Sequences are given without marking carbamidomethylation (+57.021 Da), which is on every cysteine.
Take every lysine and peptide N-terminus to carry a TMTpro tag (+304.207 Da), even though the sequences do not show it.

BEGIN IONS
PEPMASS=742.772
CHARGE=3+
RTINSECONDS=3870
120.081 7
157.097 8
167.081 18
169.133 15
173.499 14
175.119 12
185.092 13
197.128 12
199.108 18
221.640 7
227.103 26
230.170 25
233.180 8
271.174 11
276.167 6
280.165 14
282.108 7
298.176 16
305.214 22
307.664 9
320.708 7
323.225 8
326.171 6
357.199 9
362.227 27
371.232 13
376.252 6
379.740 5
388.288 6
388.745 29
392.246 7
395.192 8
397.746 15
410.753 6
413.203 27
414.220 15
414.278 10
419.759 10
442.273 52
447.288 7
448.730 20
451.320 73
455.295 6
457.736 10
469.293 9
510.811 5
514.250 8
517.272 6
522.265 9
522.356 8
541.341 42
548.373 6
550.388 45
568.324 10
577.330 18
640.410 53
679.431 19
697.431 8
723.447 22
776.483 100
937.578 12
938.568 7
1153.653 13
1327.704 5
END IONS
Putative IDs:
1. HVVTPVTDPSLPEVK, firm
Modifications: only the fixed ones; Formula: C89[13C]14H170N20[15N]4O29; Monoisotopic mass: 2225.2917 Da; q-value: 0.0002; Order not shown by the fragments: T7-D8, P9-L11
Peak assignments:
internal PS-CO 157.10
internal PS-H2O 167.08
internal PV-CO 169.13
internal PS 185.09
internal PV 197.13
internal TP 199.11
b1^2+ 221.64
internal PE 227.10
b2^2+ 271.17
internal VTP-H2O 280.17
internal VTP 298.18
tag ion 305.21
b3^2+ 320.71
internal PEV 326.17
b4-H2O^2+ 362.23
b4^2+ 371.23
y4-H2O^2+ 379.74
y4^2+ 388.75
b5-H2O^2+ 410.75
internal PVTD 413.20
a1 414.28
b5^2+ 419.76
b1 442.27
y1 451.32
b6^2+ 469.29
b7-H2O^2+ 510.81
b2 541.34
y2 550.39
b8-H2O^2+ 568.32
b8^2+ 577.33
b3 640.41
y3 679.43
b4-H2O 723.45
y4 776.48
b6 937.58
b8 1153.65

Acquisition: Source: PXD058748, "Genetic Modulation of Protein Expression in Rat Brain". Sample from Rattus norvegicus. The sample: material: whole brain. Proteolysis: trypsin. The mass spectrometer used was Orbitrap Fusion, with HCD as the fragmentation method.